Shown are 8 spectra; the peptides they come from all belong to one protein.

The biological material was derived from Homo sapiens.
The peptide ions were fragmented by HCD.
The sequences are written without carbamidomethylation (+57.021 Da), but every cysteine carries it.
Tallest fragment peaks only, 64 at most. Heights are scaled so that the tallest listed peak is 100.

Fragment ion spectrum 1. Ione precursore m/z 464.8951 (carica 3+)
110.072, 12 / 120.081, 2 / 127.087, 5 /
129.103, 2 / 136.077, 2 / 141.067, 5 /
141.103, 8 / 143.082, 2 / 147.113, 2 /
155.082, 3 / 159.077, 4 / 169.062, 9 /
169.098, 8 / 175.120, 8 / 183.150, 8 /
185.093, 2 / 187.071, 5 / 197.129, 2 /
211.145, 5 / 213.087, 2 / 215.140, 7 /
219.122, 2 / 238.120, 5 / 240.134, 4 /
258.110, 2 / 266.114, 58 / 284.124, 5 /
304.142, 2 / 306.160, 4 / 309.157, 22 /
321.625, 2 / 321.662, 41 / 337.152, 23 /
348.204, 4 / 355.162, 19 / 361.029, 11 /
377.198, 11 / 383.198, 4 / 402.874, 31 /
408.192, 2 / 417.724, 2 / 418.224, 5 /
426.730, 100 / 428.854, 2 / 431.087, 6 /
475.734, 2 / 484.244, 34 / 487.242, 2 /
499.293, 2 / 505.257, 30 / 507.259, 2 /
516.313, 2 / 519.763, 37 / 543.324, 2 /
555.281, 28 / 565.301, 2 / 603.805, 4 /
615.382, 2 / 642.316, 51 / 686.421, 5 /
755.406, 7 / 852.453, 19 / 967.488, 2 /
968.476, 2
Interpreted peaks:
| m/z | ion |
|---|---|
| 110.07 | H immonium |
| 127.09 | internal-GP-CO |
| 141.10 | internal-PA-CO |
| 143.08 | internal-AA |
| 155.08 | internal-GP |
| 159.08 | a2 |
| 169.06 | b2-H2O |
| 169.10 | internal-PA |
| 175.12 | y1 |
| 183.15 | internal-PL-CO |
| 185.09 | internal-DP-CO |
| 187.07 | b2 |
| 211.15 | internal-PL |
| 213.09 | internal-DP |
| 240.13 | internal-PAA |
| 258.11 | internal-AAD |
| 266.11 | b3-H2O |
| 284.12 | b3 |
| 306.16 | y2 |
| 321.66 | y5^2 |
| 337.15 | b4-H2O |
| 348.20 | internal-PLH |
| 355.16 | b4 |
| 377.20 | y3 |
| 402.87 | y11^3 |
| 408.19 | b5-H2O |
| 426.73 | y7^2 |
| 475.73 | y8-NH3^2 |
| 484.24 | y8^2 |
| 505.26 | y4 |
| 519.76 | y9^2 |
| 555.28 | y10^2 |
| 565.30 | internal-PAADPL |
| 603.81 | y11^2 |
| 642.32 | y5 |
| 755.41 | y6 |
| 852.45 | y7 |
| 967.49 | y8 |
Potential peptides:
1. EGPAADPLHQAMR: 99%

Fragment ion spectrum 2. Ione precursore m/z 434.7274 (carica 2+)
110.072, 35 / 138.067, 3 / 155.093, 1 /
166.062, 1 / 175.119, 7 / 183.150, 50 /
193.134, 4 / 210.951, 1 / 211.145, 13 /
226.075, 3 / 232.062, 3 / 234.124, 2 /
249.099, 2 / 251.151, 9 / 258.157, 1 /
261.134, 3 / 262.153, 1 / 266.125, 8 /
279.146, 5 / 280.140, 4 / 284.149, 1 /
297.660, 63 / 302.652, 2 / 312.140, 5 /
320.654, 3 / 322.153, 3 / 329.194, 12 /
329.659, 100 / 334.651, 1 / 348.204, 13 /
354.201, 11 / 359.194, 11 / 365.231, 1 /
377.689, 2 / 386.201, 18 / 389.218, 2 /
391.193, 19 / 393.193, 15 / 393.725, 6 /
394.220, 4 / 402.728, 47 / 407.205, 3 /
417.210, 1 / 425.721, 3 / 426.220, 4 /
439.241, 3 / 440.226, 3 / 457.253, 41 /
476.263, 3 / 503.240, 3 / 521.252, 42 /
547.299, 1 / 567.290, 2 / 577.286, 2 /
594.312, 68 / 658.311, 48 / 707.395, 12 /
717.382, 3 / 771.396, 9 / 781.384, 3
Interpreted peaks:
| m/z | ion |
|---|---|
| 110.07 | H immonium |
| 175.12 | y1 |
| 183.15 | a2 |
| 193.13 | b2-H2O |
| 211.15 | b2 |
| 251.15 | internal-LH |
| 258.16 | y2-CH4SO |
| 266.13 | internal-HQ |
| 297.66 | y5-CH4SO^2 |
| 322.15 | y2 |
| 329.19 | y3-CH4SO |
| 329.66 | y5^2 |
| 348.20 | b3 |
| 354.20 | y6-CH4SO^2 |
| 377.69 | y6-NH3^2 |
| 386.20 | y6^2 |
| 393.19 | y3 |
| 402.73 | precursor-CH4SO^2 |
| 425.72 | precursor-H2O^2 |
| 457.25 | y4-CH4SO |
| 476.26 | b4 |
| 503.24 | y4-H2O |
| 521.25 | y4 |
| 547.30 | b5 |
| 594.31 | y5-CH4SO |
| 658.31 | y5 |
| 707.40 | y6-CH4SO |
| 771.40 | y6 |
Potential peptides:
1. PLHQAM[+15.9949]R: 99%

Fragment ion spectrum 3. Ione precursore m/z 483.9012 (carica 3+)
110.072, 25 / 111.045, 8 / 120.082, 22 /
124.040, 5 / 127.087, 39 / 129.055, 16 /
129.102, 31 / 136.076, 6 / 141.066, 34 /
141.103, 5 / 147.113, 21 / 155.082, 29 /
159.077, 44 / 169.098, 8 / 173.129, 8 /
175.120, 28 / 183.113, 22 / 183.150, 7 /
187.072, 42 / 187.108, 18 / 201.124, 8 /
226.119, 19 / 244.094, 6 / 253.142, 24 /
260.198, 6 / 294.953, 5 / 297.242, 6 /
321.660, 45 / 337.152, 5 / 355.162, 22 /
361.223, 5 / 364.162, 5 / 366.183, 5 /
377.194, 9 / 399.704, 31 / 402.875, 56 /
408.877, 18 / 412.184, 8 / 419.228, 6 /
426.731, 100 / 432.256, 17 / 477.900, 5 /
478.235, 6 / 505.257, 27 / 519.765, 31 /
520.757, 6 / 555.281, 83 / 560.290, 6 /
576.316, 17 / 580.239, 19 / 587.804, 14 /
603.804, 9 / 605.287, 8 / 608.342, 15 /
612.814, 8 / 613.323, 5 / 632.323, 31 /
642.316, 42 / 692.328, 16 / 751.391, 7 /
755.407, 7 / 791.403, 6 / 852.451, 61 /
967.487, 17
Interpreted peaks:
| m/z | ion |
|---|---|
| 110.07 | H immonium |
| 127.09 | internal-GP-CO |
| 141.10 | internal-PA-CO |
| 155.08 | internal-GP |
| 159.08 | a2 |
| 169.10 | internal-PA |
| 175.12 | y1 |
| 187.07 | b2 |
| 226.12 | internal-GPA |
| 244.09 | b3 |
| 321.66 | y5^2 |
| 355.16 | internal-EGPA |
| 377.19 | y3 |
| 402.88 | y11^3 |
| 412.18 | b5 |
| 426.73 | y7^2 |
| 477.90 | precursor-H2O^3 |
| 478.24 | precursor-NH3^3 |
| 505.26 | y4 |
| 519.77 | y9^2 |
| 555.28 | y10^2 |
| 580.24 | b7-H2O |
| 603.80 | y11^2 |
| 632.32 | y12^2 |
| 642.32 | y5 |
| 755.41 | y6 |
| 852.45 | y7 |
| 967.49 | y8 |
Potential peptides:
1. GEGPAADPLHQAMR: 99%

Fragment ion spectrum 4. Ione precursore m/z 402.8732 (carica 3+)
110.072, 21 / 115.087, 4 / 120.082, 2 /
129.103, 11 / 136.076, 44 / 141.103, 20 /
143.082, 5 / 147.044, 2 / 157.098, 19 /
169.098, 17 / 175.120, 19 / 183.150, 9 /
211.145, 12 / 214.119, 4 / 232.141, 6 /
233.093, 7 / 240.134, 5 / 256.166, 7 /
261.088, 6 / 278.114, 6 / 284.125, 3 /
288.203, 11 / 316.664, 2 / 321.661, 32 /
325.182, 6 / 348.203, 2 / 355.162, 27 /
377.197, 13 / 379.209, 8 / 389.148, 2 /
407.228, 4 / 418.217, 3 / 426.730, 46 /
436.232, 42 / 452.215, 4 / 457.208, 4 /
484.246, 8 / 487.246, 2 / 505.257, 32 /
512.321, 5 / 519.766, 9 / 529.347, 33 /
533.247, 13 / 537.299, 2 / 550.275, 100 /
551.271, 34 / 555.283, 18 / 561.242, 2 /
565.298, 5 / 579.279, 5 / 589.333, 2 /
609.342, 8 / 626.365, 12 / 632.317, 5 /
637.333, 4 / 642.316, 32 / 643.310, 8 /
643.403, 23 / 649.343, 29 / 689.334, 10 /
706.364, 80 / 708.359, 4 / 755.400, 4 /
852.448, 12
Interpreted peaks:
| m/z | ion |
|---|---|
| 110.07 | H immonium |
| 141.10 | a2 |
| 169.10 | b2 |
| 175.12 | y1 |
| 240.13 | b3 |
| 284.13 | internal-ADP |
| 321.66 | y5^2 |
| 348.20 | internal-PLH |
| 355.16 | b4 |
| 377.20 | y3 |
| 379.21 | internal-LHQ |
| 418.22 | y7-NH3^2 |
| 426.73 | y7^2 |
| 452.22 | b5 |
| 484.25 | y8^2 |
| 487.25 | y4-H2O |
| 505.26 | y4 |
| 519.77 | y9^2 |
| 555.28 | y10^2 |
| 565.30 | b6 |
| 642.32 | y5 |
| 755.40 | y6 |
| 852.45 | y7 |
Potential peptides:
1. PAADPLHQAMR: 99%

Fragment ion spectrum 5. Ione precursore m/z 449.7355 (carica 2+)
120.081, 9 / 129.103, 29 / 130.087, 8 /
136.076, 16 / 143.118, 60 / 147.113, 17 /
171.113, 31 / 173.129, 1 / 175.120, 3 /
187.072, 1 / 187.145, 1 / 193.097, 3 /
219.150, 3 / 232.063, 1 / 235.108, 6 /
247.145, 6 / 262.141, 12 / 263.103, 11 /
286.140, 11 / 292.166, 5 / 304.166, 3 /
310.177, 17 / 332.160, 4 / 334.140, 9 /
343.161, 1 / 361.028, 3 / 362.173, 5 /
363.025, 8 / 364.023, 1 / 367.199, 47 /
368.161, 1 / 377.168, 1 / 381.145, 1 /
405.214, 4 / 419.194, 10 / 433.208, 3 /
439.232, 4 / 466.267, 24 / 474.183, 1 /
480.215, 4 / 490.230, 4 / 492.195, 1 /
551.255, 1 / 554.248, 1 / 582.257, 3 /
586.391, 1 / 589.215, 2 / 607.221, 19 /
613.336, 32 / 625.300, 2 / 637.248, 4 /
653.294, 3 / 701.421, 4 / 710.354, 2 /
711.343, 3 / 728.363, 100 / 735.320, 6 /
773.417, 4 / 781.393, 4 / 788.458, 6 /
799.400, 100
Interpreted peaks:
| m/z | ion |
|---|---|
| 120.08 | F immonium |
| 129.10 | y1-H2O |
| 130.09 | y1-NH3 |
| 136.08 | Y immonium |
| 143.12 | a2 |
| 147.11 | y1 |
| 171.11 | b2 |
| 187.07 | internal-AD |
| 219.15 | internal-FV-CO |
| 235.11 | internal-DF-CO |
| 247.15 | internal-FV |
| 263.10 | internal-DF |
| 286.14 | b3 |
| 292.17 | y2-H2O |
| 304.17 | internal-FVG |
| 310.18 | y2 |
| 334.14 | internal-ADF |
| 362.17 | internal-DFV |
| 367.20 | y3 |
| 405.21 | a4 |
| 419.19 | internal-DFVG |
| 433.21 | b4 |
| 466.27 | y4 |
| 613.34 | y5 |
| 710.35 | y6-H2O |
| 711.34 | y6-NH3 |
| 728.36 | y6 |
| 781.39 | y7-H2O |
| 799.40 | y7 |
Potential peptides:
1. VADFVGYK: 90%

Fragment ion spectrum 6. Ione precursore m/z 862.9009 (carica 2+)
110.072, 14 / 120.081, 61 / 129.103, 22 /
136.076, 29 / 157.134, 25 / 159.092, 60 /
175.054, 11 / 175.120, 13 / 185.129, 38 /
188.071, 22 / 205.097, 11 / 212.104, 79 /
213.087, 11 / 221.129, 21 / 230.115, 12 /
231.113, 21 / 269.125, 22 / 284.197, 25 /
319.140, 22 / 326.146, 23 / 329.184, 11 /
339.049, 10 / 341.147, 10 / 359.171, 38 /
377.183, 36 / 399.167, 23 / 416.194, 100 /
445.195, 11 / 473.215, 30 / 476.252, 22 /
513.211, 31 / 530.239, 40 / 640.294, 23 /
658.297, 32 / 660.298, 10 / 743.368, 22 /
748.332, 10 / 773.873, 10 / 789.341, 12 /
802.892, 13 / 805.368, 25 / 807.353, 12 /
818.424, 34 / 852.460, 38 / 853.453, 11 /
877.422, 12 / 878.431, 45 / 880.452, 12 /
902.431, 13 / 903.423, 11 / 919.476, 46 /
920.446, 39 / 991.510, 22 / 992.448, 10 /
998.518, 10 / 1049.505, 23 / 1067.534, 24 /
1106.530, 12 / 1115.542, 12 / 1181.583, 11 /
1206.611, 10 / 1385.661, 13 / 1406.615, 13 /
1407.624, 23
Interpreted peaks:
| m/z | ion |
|---|---|
| 120.08 | F immonium |
| 159.09 | W immonium |
| 205.10 | y1 |
| 212.10 | internal-PN |
| 221.13 | a2 |
| 230.12 | internal-TQ |
| 231.11 | b2-H2O |
| 269.13 | internal-GPN |
| 319.14 | y2 |
| 326.15 | internal-GGPN |
| 329.18 | internal-TQV |
| 359.17 | b3-H2O |
| 377.18 | b3 |
| 399.17 | y3-NH3 |
| 416.19 | y3 |
| 445.20 | internal-SDEL |
| 473.22 | y4 |
| 476.25 | b4 |
| 513.21 | y5-NH3 |
| 530.24 | y5 |
| 658.30 | y6 |
| 660.30 | b6-H2O |
| 789.34 | b7-H2O |
| 805.37 | y7 |
| 807.35 | b7 |
| 902.43 | b8-H2O |
| 903.42 | b8-NH3 |
| 920.45 | b8 |
| 1049.51 | b9-H2O |
Potential peptides:
1. FTQVSDELFQGGPNW: 99%

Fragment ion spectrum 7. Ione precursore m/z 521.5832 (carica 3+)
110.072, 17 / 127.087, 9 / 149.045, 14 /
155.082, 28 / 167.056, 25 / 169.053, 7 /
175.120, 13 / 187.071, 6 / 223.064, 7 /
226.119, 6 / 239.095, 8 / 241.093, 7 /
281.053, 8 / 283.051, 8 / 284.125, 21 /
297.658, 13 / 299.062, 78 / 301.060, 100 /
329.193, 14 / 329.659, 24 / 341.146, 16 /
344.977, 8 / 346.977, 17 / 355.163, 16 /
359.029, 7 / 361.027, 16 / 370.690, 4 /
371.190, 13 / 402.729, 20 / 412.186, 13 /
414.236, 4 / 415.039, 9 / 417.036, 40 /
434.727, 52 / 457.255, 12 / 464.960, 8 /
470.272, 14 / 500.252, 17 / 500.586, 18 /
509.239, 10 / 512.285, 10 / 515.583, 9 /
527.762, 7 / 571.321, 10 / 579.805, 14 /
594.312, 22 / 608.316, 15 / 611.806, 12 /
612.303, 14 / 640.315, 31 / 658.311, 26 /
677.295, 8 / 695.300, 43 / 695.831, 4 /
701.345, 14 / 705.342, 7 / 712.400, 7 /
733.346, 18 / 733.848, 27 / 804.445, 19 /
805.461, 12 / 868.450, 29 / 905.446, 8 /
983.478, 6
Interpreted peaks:
| m/z | ion |
|---|---|
| 110.07 | H immonium |
| 127.09 | a2 |
| 155.08 | b2 |
| 175.12 | y1 |
| 226.12 | internal-GPA |
| 284.13 | b3 |
| 297.66 | y5-CH4SO^2 |
| 329.19 | y3-CH4SO |
| 329.66 | y5^2 |
| 341.15 | b4 |
| 355.16 | internal-EGPA |
| 402.73 | y7-CH4SO^2 |
| 434.73 | y7^2 |
| 457.26 | y4-CH4SO |
| 500.25 | precursor-CH4SO^3 |
| 500.59 | precursor-CH4SO^3 iso1 |
| 509.24 | b6 |
| 515.58 | precursor-H2O^3 |
| 527.76 | y9^2 |
| 579.81 | y11-CH4SO^2 |
| 594.31 | y5-CH4SO |
| 608.32 | y12-CH4SO^2 |
| 611.81 | y11^2 |
| 612.30 | y11^2 iso1 |
| 640.32 | y12^2 |
| 658.31 | y5 |
| 677.30 | b8-H2O |
| 695.30 | b8 |
| 695.83 | y13-H2O^2 |
| 701.35 | y14-CH4SO^2 |
| 733.35 | y14^2 |
| 733.85 | y14^2 iso1 |
| 804.45 | y7-CH4SO |
| 868.45 | y7 |
| 905.45 | b10 |
| 983.48 | y8 |
Potential peptides:
1. PGEGPAADPLHQAM[+15.9949]R: 99%

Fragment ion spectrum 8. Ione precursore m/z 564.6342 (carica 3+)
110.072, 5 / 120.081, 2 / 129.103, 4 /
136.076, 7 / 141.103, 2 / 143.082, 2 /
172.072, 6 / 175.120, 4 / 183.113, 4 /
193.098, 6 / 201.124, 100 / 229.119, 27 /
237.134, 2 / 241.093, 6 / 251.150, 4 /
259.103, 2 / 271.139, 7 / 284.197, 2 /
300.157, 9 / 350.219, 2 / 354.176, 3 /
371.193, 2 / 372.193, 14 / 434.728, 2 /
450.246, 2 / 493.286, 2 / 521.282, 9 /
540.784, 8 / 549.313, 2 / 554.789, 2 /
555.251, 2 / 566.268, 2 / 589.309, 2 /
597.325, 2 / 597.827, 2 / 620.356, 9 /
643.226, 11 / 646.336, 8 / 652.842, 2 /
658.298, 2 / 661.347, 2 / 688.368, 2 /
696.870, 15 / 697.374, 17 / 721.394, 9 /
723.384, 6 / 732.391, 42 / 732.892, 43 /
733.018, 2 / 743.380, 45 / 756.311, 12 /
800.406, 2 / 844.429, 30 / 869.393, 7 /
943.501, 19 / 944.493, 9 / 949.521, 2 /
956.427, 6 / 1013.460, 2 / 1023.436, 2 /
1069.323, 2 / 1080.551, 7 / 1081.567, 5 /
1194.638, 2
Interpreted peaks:
| m/z | ion |
|---|---|
| 110.07 | H immonium |
| 143.08 | internal-AA |
| 175.12 | y1 |
| 201.12 | a2 |
| 229.12 | b2 |
| 237.13 | internal-HV |
| 251.15 | internal-LH |
| 271.14 | internal-AAQ |
| 300.16 | b3 |
| 350.22 | internal-LHV |
| 371.19 | b4 |
| 372.19 | y7^2 |
| 450.25 | internal-AQLH |
| 540.78 | y10^2 |
| 589.31 | y5 |
| 597.33 | y11^2 |
| 597.83 | y11^2 iso1 |
| 646.34 | y6 |
| 652.84 | y12-NH3^2 |
| 661.35 | y12^2 |
| 688.37 | y13-NH3^2 |
| 696.87 | y13^2 |
| 697.37 | y13^2 iso1 |
| 723.38 | y14-H2O^2 |
| 732.39 | y14^2 |
| 732.89 | y14^2 iso1 |
| 743.38 | y7 |
| 844.43 | y8 |
| 943.50 | y9 |
| 949.52 | b9 |
| 1080.55 | y10 |
Potential peptides:
1. DLAAQLHVTPGSAQQR: 99%

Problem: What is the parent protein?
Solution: Bcl-2-like protein 2 (BCL2L2, Q92843).

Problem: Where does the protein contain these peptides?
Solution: VADFVGYK (14-21), PGEGPAADPLHQAMR (33-47), GEGPAADPLHQAMR (34-47), EGPAADPLHQAMR (35-47), PAADPLHQAMR (37-47), PLHQAMR (41-47), DLAAQLHVTPGSAQQR (63-78), FTQVSDELFQGGPNW (79-93).

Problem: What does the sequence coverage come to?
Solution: 28% coverage, from 54 of 193 residues.